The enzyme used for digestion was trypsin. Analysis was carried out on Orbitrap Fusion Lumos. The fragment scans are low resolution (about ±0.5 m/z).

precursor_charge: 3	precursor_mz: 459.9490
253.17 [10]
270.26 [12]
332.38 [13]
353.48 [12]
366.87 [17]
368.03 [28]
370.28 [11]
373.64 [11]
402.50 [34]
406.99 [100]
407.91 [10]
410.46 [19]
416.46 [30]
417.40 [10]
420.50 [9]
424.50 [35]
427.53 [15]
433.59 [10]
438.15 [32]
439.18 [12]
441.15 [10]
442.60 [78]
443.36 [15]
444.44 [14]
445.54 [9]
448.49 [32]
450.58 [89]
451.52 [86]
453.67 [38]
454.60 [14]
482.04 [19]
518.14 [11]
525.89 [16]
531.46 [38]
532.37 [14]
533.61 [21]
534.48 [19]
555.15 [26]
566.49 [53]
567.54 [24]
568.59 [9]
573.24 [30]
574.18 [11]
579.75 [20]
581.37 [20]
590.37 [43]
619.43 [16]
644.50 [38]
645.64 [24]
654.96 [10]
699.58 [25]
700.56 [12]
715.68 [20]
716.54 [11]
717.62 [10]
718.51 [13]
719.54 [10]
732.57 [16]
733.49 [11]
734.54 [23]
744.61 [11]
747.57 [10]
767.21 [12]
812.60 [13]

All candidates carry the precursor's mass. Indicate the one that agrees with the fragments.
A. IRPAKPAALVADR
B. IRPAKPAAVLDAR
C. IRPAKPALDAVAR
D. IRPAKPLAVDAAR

IRPAKPALDAVAR, labeled C. b and y ions that find a matching peak: 13 for A, 13 for B, 16 for C and 11 for D.

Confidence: almost certain
Ions assigned:
y8^2: 406.99
b5: 566.49
y6: 644.50
y5: 531.46
b8^2: 424.50
y4: 416.46
b7^2: 368.03
y11^2: 555.15
b5 M+1: 567.54
b7: 734.54
b9^2: 482.04
y5 M+1: 532.37
b6^2: 332.38
y8: 812.60
b2: 270.26
y4 M+1: 417.40